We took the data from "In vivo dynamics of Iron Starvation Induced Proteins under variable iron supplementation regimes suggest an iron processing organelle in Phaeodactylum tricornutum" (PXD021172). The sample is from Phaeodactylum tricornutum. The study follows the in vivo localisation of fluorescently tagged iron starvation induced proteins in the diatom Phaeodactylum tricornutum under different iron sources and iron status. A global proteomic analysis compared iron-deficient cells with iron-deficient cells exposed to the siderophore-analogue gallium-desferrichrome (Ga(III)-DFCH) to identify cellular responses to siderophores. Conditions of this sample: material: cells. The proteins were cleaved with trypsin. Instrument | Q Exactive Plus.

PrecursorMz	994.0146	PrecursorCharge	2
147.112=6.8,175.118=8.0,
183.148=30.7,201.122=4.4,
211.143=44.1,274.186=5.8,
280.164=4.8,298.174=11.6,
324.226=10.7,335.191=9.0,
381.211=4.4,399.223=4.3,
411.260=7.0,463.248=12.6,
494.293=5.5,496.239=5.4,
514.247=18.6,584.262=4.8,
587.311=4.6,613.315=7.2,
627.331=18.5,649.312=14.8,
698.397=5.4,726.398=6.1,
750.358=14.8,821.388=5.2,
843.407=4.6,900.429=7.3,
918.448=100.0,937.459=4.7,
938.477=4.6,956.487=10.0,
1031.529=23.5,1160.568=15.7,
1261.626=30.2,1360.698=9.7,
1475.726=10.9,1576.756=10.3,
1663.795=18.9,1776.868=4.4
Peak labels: {"y1": 147.11, "y3": 335.19, "y5": 463.25, "y7": 649.31, "y8": 750.36, "y9": 821.39, "y10": 918.45, "y11": 1031.53, "y12": 1160.57, "y13": 1261.63, "y14": 1360.70, "y15": 1475.73, "y16": 1576.76, "y17": 1663.80, "y18": 1776.87, "y19(2+)": 937.46, "b2": 211.14, "b3": 324.23, "b4": 411.26, "b6": 627.33, "b7": 726.40, "b9": 956.49, "y10-H2O": 900.43, "b5-H2O": 494.29, "b9-H2O": 938.48, "a2": 183.15, "int(IS)": 201.12, "int(PIS-H2O)": 280.16, "int(PIS)": 298.17, "int(PIST)": 399.22, "int(PISTD)": 514.25, "int(PISTDV)": 613.32}
Candidate sequences:
* LPISTDVTELPATGEGASTK - near certain, 99%
Modifications: none; Calculated monoisotopic mass: 1986.0157 Da; Intensity explained: 92%; Backbone bonds with an ion: 16 of 19; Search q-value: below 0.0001; Taxon: Phaeodactylum tricornutum; Precursor neutral mass: 1986.015 Da; Stretches of unproven order: G14-E15, G16-A17, S18-T19